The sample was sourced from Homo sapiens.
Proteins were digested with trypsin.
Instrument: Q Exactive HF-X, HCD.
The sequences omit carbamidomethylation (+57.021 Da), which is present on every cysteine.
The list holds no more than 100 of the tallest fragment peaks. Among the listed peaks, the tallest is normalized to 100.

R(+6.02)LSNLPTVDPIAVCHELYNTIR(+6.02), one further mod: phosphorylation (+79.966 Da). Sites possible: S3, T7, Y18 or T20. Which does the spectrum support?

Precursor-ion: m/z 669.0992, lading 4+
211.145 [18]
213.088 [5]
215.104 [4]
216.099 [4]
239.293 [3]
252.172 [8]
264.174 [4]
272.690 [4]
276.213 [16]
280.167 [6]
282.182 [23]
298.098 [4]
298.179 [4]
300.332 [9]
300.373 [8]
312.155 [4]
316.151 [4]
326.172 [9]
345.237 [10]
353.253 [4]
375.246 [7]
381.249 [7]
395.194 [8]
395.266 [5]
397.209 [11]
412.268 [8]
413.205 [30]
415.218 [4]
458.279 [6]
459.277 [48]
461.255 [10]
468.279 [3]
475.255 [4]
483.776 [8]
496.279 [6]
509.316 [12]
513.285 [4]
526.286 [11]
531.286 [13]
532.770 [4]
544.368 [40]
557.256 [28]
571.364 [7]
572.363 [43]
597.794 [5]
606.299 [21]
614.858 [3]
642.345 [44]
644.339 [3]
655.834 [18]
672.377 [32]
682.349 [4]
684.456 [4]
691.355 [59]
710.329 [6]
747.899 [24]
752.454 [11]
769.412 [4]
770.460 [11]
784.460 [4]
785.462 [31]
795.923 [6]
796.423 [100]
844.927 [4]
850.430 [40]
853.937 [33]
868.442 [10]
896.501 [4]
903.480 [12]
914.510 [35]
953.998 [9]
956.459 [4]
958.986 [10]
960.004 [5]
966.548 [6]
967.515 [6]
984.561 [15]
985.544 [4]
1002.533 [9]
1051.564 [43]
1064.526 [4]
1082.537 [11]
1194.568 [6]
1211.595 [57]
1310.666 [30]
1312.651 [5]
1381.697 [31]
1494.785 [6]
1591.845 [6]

The modification is located at S3, i.e. R(+6.02)LS(+79.97)NLPTVDPIAVCHELYNTIR(+6.02). On the basis of b4 at 557.256, y16^2 at 953.998 and y17^2 at 1002.533, the site that fits is S3, not T7. The assignment to S3 agrees with y11^2 at 691.355, y13^2 at 796.423 and y9 at 1211.595, while the assignment to Y18 does not. What is seen for y11^2 at 691.355, y13^2 at 796.423 and y9 at 1211.595 fits S3 and does not fit T20.

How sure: near certain, 99%
Peak annotations: 211.145 -> LP internal, 213.088 -> DP internal, 215.104 -> VD internal, 216.099 -> NT internal, 276.213 -> b2, 280.167 -> PTV-H2O internal, 282.182 -> PIA internal, 298.098 -> CH internal, 298.179 -> PTV internal, 312.155 -> VDP internal, 316.151 -> TVD internal, 326.172 -> DPI internal, 345.237 -> b3-H3PO4, 381.249 -> PIAV internal, 395.266 -> y3, 397.209 -> DPIA internal, 413.205 -> PTVD internal, 415.218 -> a3, 459.277 -> b4-H3PO4, 475.255 -> b8-H2O^2, 509.316 -> y4, 526.286 -> y8^2, 531.286 -> y13^3, 532.770 -> b9-H2O^2, 557.256 -> b4, 572.363 -> b5-H3PO4, 597.794 -> y9-NH3^2, 606.299 -> y9^2, 655.834 -> y10^2, 672.377 -> y5, 691.355 -> y11^2, 747.899 -> y12^2, 770.460 -> b7-H3PO4, 785.462 -> y6, 796.423 -> y13^2, 844.927 -> y14-H2O^2, 850.430 -> b7-H2O, 853.937 -> y14^2, 868.442 -> b7, 896.501 -> y7-H2O, 903.480 -> y15^2, 914.510 -> y7, 953.998 -> y16^2, 967.515 -> b8, 984.561 -> b9-H3PO4, 1002.533 -> y17^2, 1051.564 -> y8, 1064.526 -> b9-H2O, 1082.537 -> b9, 1194.568 -> y9-NH3, 1211.595 -> y9, 1310.666 -> y10, 1381.697 -> y11, 1494.785 -> y12, 1591.845 -> y13